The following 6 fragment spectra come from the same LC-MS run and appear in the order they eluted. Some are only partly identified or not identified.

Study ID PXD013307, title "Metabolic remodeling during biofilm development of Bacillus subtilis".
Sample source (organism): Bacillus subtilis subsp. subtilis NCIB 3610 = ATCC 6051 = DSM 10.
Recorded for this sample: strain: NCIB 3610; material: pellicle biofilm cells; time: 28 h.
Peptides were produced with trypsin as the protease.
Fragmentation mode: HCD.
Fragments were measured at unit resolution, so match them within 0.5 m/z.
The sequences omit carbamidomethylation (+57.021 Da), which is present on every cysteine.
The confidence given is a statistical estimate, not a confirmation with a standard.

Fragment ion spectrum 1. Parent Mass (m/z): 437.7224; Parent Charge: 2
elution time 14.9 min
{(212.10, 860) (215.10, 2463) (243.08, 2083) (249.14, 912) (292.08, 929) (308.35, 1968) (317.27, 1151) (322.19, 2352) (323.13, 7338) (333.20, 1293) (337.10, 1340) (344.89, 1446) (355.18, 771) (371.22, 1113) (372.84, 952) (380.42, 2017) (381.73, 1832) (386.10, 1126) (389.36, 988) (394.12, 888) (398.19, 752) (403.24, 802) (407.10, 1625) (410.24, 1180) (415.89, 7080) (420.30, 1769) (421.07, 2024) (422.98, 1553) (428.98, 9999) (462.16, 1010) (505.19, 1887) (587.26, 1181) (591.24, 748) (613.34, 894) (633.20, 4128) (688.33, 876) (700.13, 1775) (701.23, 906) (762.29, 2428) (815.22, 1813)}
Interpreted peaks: -
Sequence: unassigned

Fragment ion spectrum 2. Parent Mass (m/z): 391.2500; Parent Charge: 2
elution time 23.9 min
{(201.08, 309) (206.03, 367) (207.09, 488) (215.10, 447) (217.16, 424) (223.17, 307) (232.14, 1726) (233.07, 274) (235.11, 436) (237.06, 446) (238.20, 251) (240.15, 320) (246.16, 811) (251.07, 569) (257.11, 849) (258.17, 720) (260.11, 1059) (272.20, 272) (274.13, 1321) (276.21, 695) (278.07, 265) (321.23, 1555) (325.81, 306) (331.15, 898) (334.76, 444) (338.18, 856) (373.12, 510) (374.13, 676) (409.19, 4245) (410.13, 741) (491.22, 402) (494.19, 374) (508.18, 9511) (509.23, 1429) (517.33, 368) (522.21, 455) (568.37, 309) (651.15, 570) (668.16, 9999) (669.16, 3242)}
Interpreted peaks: -
Sequence: no confident match

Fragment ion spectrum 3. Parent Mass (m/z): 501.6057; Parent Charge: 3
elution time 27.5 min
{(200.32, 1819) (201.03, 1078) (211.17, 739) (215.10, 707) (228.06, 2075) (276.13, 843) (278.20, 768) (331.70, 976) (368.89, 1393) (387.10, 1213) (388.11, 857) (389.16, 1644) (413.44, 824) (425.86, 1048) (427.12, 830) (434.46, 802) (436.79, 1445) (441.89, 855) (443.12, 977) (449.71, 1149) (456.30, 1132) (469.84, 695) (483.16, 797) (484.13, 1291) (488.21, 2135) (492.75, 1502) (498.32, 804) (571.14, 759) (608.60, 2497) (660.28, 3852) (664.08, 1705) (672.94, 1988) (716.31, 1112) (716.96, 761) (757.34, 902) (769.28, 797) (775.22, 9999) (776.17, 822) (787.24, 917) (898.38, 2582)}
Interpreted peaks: 201.03 = b2; 389.16 = b7++; 443.12 = b4; 449.71 = y8++; 716.31 = y12++
Sequence: AELEYGIIGRPER (prob. 0.40) or other (prob. 0.60)

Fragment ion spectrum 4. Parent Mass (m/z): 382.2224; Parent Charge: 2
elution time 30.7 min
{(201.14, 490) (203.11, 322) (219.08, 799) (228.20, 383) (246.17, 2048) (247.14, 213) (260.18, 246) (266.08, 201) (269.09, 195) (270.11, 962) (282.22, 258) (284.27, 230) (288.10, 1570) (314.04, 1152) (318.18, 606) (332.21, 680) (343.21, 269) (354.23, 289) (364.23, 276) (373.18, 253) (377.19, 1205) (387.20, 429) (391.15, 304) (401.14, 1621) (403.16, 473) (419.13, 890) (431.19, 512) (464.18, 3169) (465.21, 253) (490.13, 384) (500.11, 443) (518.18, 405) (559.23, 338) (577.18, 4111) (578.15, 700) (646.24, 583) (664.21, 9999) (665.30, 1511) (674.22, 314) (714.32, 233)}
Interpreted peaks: 228.20 = y2-H2O; 246.17 = y2; 282.22 = b3-H2O; 373.18 = parent-H2O++; 377.19 = y3; 387.20 = b4; 464.18 = y4; 465.21 = y4 13C; 500.11 = b5-H2O; 518.18 = b5; 559.23 = y5-H2O; 577.18 = y5; 578.15 = y5 13C; 646.24 = y6-H2O; 664.21 = y6; 665.30 = y6 13C
Sequence: VSLSMVK (prob. 0.90)
Matched intensity: 66%
Bond coverage: 5 of 6
Species: Bacillus subtilis

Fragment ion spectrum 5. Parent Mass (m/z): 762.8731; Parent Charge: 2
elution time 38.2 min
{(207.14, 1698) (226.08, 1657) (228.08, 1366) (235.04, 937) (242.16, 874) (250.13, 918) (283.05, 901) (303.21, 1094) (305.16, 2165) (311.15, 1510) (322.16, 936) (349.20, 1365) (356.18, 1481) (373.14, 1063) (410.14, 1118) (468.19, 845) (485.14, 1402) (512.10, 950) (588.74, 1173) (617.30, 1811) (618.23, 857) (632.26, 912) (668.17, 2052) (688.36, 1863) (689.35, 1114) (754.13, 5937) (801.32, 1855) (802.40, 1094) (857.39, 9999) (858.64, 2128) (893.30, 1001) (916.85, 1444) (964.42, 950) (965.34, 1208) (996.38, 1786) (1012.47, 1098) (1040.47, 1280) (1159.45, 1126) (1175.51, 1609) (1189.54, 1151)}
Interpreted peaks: -
Sequence: none found

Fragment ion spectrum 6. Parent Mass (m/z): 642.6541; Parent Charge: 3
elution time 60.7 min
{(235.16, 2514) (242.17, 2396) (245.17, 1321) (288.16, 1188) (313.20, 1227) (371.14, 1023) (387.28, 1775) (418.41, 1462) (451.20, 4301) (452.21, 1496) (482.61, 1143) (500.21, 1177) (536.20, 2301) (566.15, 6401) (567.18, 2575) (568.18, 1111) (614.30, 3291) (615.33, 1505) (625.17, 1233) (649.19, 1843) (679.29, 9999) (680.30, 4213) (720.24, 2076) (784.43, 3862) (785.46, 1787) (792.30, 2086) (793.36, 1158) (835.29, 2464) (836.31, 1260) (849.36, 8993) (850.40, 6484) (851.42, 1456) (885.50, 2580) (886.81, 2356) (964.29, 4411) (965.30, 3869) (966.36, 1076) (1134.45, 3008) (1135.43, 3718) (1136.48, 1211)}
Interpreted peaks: -
Sequence: no peptide assigned